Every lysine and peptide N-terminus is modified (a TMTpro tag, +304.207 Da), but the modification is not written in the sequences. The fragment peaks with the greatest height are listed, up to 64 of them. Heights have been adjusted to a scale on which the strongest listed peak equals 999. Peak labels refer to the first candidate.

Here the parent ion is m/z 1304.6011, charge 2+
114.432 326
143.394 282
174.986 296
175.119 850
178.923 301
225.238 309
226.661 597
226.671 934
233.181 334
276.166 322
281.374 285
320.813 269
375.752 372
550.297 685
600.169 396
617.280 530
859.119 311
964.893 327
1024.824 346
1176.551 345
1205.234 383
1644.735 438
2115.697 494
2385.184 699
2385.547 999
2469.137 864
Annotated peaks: 175.119 y1, 276.166 y2, 1644.735 y14, 550.297 b2, 617.280 y5-H2O
Matches:
1. MNWIDAPDDVFYMATEETR [60%]
Neutral mass: 2607.188 Da

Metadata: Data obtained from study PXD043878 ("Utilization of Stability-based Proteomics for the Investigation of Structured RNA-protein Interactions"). Sample origin: Homo sapiens. The sample: strain: LNCaP; material: nuclear lysate. For digestion, trypsin was used. Fragmentation: HCD; instrument: Orbitrap Exploris 480.